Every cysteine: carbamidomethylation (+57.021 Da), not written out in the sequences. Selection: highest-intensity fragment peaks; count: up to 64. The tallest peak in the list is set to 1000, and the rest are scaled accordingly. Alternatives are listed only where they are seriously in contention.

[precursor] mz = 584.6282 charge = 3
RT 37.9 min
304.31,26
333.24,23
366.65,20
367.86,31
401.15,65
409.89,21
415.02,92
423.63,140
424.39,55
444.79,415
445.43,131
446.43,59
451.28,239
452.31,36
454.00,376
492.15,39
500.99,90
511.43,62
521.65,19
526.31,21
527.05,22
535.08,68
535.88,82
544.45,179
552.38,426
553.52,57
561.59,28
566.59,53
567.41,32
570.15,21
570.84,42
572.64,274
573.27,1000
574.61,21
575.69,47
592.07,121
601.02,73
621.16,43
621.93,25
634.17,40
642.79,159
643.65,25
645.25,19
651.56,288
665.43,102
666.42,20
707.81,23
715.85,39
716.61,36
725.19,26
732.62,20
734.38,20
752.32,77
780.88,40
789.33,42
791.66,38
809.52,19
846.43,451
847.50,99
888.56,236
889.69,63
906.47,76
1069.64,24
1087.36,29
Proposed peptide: KGFIDNGNPGSITFER (high, 99%)
Elemental formula: C77H118N22O25
Monoisotopic mass: 1750.8638 Da
Bonds covered: 8 of 15
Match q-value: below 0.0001
Measured neutral mass: 1750.863 Da
Order not shown by the fragments: K1-F3, I4-N8, E15-R16
Explained peaks:
304.31,26 <y2>
333.24,23 <b3>
366.65,20 <unknown>
367.86,31 <unknown>
401.15,65 <unknown>
409.89,21 <unknown>
415.02,92 <b8-H2O++>
423.63,140 <b8++>
424.39,55 <unknown>
444.79,415 <y8-H2O++>
445.43,131 <unknown>
446.43,59 <unknown>
451.28,239 <y3>
452.31,36 <y3 13C>
454.00,376 <y8++>
492.15,39 <unknown>
500.99,90 <b10++>
511.43,62 <unknown>
521.65,19 <unknown>
526.31,21 <unknown>
527.05,22 <unknown>
535.08,68 <unknown>
535.88,82 <unknown>
544.45,179 <b11++>
552.38,426 <y4>
553.52,57 <y4 13C>
561.59,28 <unknown>
566.59,53 <unknown>
567.41,32 <unknown>
570.15,21 <unknown>
570.84,42 <unknown>
572.64,274 <unknown>
573.27,1000 <unknown>
574.61,21 <unknown>
575.69,47 <unknown>
592.07,121 <b12-H2O++>
601.02,73 <b12++>
621.16,43 <unknown>
621.93,25 <unknown>
634.17,40 <unknown>
642.79,159 <b13-H2O++ or b13-NH3++>
643.65,25 <unknown>
645.25,19 <unknown>
651.56,288 <b13++>
665.43,102 <y5>
666.42,20 <y5 13C>
707.81,23 <unknown>
715.85,39 <unknown>
716.61,36 <unknown>
725.19,26 <unknown>
732.62,20 <unknown>
734.38,20 <y6-H2O>
752.32,77 <unknown>
780.88,40 <unknown>
789.33,42 <unknown>
791.66,38 <unknown>
809.52,19 <y7>
846.43,451 <b8>
847.50,99 <b8 13C>
888.56,236 <unknown>
889.69,63 <unknown>
906.47,76 <y8>
1069.64,24 <unknown>
1087.36,29 <unknown>

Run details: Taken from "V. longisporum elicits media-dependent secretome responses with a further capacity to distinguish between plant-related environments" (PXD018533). Sample origin: Verticillium longisporum. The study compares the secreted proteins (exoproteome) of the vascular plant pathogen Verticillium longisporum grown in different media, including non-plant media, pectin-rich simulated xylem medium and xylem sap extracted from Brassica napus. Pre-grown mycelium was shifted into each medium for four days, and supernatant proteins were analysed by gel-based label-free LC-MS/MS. The proteins had been digested by trypsin. Instrument and fragmentation method: LTQ Orbitrap Velos, CID. Fragment masses are of low resolution, good to about 0.5 m/z.